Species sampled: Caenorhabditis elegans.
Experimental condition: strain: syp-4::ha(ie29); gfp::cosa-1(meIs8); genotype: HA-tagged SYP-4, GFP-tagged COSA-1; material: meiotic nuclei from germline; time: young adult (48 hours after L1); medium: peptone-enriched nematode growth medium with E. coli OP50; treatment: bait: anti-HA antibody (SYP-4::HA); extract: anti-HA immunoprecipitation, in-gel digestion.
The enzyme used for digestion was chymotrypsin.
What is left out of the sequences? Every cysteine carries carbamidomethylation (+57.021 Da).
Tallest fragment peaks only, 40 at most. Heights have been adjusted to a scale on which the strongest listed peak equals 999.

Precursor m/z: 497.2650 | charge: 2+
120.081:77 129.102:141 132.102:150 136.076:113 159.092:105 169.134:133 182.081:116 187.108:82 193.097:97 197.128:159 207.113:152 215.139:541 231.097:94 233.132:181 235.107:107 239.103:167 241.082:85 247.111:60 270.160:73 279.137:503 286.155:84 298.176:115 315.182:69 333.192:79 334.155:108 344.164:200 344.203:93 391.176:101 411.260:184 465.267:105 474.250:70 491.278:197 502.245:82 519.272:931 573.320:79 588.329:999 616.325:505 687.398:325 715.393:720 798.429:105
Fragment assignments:
ion	m/z
y1 +L	132.102
y2 +M[Oxidation]	279.137
b3 +KGF	333.192
b4 +W	519.272
b5 +P	616.325
b6 +V	715.393
y2-CH4SO	215.139
y4-CH4SO	411.260
b3-H2O	315.182
b4-NH3	502.245
b7-CH4SO	798.429
a4	491.278
a5	588.329
a6	687.398
parent-CH4SO²⁺	465.267
internal PVM[Oxidation]	344.164
internal GFW	391.176
imm. F	120.081
imm. W	159.092
Candidate: KGFWPVM[Oxidation]L [99%]
Elemental formula: C49H72N10O10S
Bonds covered: 5 of 7
Protein's organism: Caenorhabditis elegans
Stretches of unproven order: K1-F3